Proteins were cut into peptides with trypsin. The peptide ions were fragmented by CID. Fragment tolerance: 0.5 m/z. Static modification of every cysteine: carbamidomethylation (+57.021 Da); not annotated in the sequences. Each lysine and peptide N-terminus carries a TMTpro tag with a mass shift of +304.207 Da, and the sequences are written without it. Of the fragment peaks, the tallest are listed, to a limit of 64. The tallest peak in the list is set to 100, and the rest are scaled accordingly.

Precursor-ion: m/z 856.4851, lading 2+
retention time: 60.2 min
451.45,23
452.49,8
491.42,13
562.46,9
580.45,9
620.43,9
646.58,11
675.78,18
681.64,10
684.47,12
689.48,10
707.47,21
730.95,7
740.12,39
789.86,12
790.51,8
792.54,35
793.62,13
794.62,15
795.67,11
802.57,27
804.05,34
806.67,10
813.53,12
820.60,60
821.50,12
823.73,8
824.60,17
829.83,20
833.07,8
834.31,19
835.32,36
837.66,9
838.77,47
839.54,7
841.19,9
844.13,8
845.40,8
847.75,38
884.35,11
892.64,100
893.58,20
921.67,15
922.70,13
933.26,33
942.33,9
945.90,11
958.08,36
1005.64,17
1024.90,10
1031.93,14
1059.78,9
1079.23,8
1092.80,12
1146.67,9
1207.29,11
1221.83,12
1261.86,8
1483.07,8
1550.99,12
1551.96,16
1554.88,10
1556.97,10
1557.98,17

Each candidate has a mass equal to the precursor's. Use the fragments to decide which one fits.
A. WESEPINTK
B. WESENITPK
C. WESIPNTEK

The peptide is WESIPNTEK (C). The counts of b and y ions that match are 9 for A, 8 for B and 14 for C.

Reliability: 99%
Annotation: {"451.45": "y1", "452.49": "y1 isotope", "491.42": "b1", "562.46": "y2-H2O", "580.45": "y2", "620.43": "b2", "681.64": "y3", "689.48": "b3-H2O", "707.47": "b3", "802.57": "b4-H2O", "820.60": "b4", "821.50": "b4 isotope", "847.75": "precursor-H2O^2+", "892.64": "y5", "893.58": "y5 isotope", "1005.64": "y6", "1092.80": "y7", "1221.83": "y8", "1261.86": "b8"}